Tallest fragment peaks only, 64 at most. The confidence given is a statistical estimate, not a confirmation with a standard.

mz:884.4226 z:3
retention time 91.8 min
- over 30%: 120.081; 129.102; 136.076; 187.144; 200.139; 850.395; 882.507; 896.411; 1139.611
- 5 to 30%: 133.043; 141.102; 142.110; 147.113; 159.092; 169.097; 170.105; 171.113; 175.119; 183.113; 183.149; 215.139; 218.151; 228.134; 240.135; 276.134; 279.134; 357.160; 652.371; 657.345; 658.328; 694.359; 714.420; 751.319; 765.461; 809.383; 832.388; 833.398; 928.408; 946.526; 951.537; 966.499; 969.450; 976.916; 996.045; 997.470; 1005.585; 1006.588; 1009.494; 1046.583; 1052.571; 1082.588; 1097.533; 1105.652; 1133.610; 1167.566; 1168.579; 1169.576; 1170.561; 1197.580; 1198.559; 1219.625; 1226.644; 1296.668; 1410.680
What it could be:
1) KN[Deamidated]DGSFTVFQGDQSSTWLTAYVAK: medium
Measured neutral mass: 2650.246 Da
Assignments: 120.081 imm. F, 129.102 y1-H2O, 136.076 imm. Y, 147.113 y1, 159.092 imm. W, 200.139 y2-H2O, 218.151 y2, 652.371 y6, 751.319 b7, 765.461 y7, 832.388 b8-H2O, 833.398 b8-H2O isotope, 850.395 b8, 951.537 y8, 997.470 b9, 1052.571 y9, 1139.611 y10, 1226.644 y11

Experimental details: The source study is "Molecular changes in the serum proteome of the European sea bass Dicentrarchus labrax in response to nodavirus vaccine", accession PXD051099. The sample derives from Dicentrarchus labrax. The sample: material: blood serum. Enzyme used for proteolysis: trypsin. Acquired on Orbitrap Exploris 480.